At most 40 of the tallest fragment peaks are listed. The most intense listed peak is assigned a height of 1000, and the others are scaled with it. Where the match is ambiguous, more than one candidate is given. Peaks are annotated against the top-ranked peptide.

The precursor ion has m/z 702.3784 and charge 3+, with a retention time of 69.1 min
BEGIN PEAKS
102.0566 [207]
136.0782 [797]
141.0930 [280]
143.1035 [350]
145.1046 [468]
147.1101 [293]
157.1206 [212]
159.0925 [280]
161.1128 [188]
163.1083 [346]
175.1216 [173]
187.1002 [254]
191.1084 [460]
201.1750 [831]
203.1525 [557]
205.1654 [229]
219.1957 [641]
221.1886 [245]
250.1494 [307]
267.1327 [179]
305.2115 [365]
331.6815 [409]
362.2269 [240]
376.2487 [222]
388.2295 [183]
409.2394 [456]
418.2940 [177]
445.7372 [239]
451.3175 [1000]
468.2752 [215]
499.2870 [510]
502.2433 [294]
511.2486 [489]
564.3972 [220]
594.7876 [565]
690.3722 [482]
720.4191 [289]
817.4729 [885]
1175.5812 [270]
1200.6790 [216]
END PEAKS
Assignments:
  175.1216 y1 +R
  720.4191 y6
  817.4729 y7 +P
  409.2394 y7^2+
  376.2487 b1 +(+304.21)-A
  690.3722 b4 +AQD
  1175.5812 b9
  102.0566 E immonium
  305.2115 intact tag
Putative peptide: (+304.21)-AAQDIAN(+0.98)GELPPTHPIR (55%)

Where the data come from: Species listed for the study: Lupinus albus and Lupinus mutabilis. Sample conditions: material: embryonic axes; time: 96 h in vitro culture; medium: Heller medium. The digestion used trypsin. Instrument: Q Exactive.